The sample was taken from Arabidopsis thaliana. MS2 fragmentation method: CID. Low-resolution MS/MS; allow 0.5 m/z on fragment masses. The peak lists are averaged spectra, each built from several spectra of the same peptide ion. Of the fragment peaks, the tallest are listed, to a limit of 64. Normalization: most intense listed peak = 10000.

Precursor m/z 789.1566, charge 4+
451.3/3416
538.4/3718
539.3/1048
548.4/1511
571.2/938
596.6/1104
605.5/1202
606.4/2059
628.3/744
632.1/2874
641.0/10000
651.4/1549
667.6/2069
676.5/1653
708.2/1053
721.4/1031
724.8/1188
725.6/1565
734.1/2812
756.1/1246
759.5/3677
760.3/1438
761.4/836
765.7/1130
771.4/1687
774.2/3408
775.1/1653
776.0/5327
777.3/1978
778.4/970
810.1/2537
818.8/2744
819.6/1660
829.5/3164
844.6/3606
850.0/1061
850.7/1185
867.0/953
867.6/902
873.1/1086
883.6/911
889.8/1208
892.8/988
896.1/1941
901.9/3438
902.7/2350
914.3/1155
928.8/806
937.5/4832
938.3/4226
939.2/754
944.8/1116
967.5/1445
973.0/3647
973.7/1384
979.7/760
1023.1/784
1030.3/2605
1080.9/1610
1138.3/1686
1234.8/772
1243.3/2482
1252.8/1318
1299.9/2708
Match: (+304.21)-STLN(+0.98)GTDTNAADVAFDYIEQALSK(+304.21) (confidence 98%)
Share of listed intensity explained: 49%
Backbone bonds with an ion: 17 of 23
From protein: Glutathione S-transferase L2, chloroplastic (GSTL2, Q9M2W2)
Position in protein: 188-211
Protein's organism: Arabidopsis thaliana
Order not shown by the fragments: S1-L3, G5-T6, V13-A14, Y17-I18, Q20-A21
Identified fragments:
| m/z | ion |
|---|---|
| 641.0 | b10 2+ |
| 937.5 | y14 2+ |
| 538.4 | y2 |
| 759.5 | y10 2+ |
| 973.0 | y15 2+ |
| 844.6 | y12 2+ |
| 901.9 | y13 2+ |
| 451.3 | y1 |
| 734.1 | b12 2+ |
| 818.8 | b14 2+ |
| 1030.3 | y16 2+ |
| 810.1 | b14-H2O 2+ |
| 1243.3 | b21-H2O 2+ |
| 606.4 | b3 |
| 1138.3 | y18 2+ |
| 1080.9 | y17 2+ |
| 651.4 | y3 |
| 850.7 | y5 |
| 539.3 | y2 M+1 |
| 721.4 | b4 |
| 892.8 | b15 2+ |
| 883.6 | b15-H2O 2+ |
| 979.7 | y6 |
| 628.3 | y8 2+ |